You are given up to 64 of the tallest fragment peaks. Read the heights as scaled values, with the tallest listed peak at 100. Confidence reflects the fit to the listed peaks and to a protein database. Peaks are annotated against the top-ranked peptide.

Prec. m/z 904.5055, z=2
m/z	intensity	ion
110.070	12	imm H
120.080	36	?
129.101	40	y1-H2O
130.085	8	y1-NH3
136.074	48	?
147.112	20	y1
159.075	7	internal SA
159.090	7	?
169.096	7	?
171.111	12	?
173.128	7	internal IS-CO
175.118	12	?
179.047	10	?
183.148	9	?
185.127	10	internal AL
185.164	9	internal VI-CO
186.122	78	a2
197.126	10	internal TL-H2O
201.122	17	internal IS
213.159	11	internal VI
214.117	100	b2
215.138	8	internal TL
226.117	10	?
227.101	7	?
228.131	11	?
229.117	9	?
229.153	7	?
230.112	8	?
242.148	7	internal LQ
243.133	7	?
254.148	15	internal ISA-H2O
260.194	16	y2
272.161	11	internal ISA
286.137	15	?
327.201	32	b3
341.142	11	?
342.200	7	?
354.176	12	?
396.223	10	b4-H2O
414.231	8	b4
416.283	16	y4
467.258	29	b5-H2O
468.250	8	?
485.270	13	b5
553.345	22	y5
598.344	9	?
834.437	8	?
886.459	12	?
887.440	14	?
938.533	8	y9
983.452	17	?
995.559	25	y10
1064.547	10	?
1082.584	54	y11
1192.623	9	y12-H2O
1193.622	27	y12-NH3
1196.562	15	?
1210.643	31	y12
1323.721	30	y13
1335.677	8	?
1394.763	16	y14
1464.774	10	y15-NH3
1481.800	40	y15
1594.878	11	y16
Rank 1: NVISALQSGGNTLHGVLK
Posterior probability: 60%
Also possible: NVISALQSGGNTIHGVLK (prob. 20%); NVLSALQSGGNTIHGVLK (prob. 20%)
Precursor neutral mass: 1806.996 Da

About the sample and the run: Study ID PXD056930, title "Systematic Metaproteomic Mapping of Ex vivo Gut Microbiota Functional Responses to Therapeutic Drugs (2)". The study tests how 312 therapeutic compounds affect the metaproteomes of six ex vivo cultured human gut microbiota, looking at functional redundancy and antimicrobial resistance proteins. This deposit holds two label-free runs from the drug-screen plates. The sample: organism: human gut metagenome; material: feces (ex vivo cultured gut microbiota). Peptides were generated by digestion with trypsin. Mass spectrometer Orbitrap Exploris 480, fragmentation HCD.